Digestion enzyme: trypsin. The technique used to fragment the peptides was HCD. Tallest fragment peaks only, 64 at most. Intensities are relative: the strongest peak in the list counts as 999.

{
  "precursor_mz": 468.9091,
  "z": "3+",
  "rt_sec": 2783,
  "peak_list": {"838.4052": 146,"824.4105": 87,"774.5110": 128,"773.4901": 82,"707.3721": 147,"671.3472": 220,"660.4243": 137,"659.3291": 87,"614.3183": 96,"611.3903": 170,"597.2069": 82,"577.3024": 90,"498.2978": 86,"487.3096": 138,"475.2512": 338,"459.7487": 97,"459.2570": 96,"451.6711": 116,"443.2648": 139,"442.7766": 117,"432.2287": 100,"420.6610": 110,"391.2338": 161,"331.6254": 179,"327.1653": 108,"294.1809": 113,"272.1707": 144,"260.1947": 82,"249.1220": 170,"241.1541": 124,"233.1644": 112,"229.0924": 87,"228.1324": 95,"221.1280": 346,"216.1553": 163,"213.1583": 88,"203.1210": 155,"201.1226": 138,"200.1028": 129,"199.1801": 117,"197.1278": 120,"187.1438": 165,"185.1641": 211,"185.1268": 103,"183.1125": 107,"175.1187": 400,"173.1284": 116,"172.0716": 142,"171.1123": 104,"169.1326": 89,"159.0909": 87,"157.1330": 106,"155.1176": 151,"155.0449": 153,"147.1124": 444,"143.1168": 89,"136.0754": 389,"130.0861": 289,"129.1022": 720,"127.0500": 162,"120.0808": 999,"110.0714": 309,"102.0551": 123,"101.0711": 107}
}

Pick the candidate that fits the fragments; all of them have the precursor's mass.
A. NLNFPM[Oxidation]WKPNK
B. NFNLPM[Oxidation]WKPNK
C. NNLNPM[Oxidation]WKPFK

Chosen: C (NNLNPM[Oxidation]WKPFK). Matches (b and y ions) = 2 for A, 1 for B and 5 for C.

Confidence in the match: confident
Fragment annotation:
120.0808 immonium F
129.1022 y1-H2O
130.0861 y1-NH3
147.1124 y1
159.0909 immonium W
229.0924 b2
294.1809 y2
391.2338 y3
475.2512 y7²⁺